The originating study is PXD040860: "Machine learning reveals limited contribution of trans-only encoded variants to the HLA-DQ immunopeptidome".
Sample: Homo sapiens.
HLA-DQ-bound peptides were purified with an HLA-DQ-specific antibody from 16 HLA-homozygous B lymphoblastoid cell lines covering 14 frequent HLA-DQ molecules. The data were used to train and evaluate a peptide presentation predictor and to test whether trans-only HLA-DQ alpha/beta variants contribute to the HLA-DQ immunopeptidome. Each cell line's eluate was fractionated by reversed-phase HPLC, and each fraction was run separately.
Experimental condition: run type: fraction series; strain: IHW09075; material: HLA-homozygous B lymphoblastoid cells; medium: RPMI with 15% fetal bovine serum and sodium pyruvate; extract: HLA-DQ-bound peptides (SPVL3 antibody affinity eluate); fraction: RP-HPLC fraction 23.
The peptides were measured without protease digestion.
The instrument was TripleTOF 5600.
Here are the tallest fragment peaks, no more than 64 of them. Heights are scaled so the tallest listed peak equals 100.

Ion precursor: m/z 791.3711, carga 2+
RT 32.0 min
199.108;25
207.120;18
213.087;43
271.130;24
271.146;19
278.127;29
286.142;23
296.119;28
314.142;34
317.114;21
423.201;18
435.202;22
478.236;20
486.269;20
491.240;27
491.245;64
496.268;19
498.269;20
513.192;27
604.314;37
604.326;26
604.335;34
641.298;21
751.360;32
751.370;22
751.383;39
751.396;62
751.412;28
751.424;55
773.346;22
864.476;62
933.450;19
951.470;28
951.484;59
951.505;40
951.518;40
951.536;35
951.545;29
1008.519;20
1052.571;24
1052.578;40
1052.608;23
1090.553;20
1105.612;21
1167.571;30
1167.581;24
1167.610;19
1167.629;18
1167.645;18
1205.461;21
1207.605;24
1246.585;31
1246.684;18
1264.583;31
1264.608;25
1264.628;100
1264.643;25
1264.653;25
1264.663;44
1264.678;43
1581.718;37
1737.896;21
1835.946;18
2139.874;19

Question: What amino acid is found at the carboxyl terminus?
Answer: It is arginine (R).

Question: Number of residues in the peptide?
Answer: The peptide is 14 residues long.

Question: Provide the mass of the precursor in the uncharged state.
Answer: (m/z − 1.00728) × 2 = 1580.728 Da.

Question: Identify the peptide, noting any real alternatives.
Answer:
- DSDPDTSLFINVCR	0.99

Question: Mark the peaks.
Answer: 1264.628 (y11), 864.476 (y7), 751.396 (y6), 951.505 (y8), 1581.718 (p), 278.127 (y2), 491.240 (y4), 604.326 (y5), 1052.571 (y9), 1167.581 (y10)

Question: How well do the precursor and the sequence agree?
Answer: Against the calculated m/z of 791.3643, the error is +8.6 ppm.

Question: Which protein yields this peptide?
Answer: Cation-independent mannose-6-phosphate receptor (IGF2R, P11717), residues 200 to 213.

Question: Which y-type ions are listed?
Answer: y2, y4, y5, y6, y7, y8, y9, y10 and y11.

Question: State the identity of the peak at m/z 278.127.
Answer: You are looking at y2 at m/z 278.127, which corresponds to the last 2 residues (CR), charge 1+.